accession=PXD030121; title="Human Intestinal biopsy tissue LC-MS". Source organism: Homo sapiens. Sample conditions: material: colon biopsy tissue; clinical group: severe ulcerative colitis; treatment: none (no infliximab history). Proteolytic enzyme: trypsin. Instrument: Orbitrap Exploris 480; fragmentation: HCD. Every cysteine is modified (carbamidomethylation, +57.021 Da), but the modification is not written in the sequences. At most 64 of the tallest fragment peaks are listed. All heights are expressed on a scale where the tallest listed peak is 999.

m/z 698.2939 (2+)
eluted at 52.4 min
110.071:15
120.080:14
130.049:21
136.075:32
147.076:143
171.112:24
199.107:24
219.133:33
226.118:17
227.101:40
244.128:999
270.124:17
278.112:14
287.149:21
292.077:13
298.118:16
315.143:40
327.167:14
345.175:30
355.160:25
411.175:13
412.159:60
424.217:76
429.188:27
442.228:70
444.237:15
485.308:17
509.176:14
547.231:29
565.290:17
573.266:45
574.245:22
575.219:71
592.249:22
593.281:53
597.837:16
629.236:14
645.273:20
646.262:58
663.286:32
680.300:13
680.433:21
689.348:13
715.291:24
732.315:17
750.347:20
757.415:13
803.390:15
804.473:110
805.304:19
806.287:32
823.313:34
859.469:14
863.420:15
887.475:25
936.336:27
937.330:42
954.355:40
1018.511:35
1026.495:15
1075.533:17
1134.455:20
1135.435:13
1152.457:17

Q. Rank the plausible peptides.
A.
1. QWNYACMPTPQ	secure, 99%

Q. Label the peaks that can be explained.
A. y1-NH3 = 130.05, immonium Y = 136.08, y1 = 147.08, internal PT-CO = 171.11, internal PT = 199.11, y2-H2O = 226.12, y2-NH3 = 227.10, y2 = 244.13, internal NY = 278.11, a2 = 287.15, internal CM = 292.08, b2-NH3 = 298.12, b2 = 315.14, y3-H2O = 327.17, y3 = 345.18, b3-H2O = 411.18, b3-NH3 = 412.16, y4-H2O = 424.22, b3 = 429.19, y4 = 442.23, internal NYAC = 509.18, y5 = 573.27, b4-H2O = 574.25, b4-NH3 = 575.22, b4 = 592.25, b5-H2O = 645.27, b5-NH3 = 646.26, b5 = 663.29, y6-H2O = 715.29, b6-H2O = 805.30, b6-NH3 = 806.29, b6 = 823.31, b7-NH3 = 937.33, b7 = 954.36, b9-H2O = 1134.46, b9-NH3 = 1135.44, b9 = 1152.46

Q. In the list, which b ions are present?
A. b2, b3, b4, b5, b6, b7 and b9.

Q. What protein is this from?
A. Dermatopontin (DPT, Q07507), residues 72 to 82.

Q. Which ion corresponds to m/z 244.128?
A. Ion: y2. m/z: 244.128. Corresponds to the last 2 residues (PQ), charge 1+.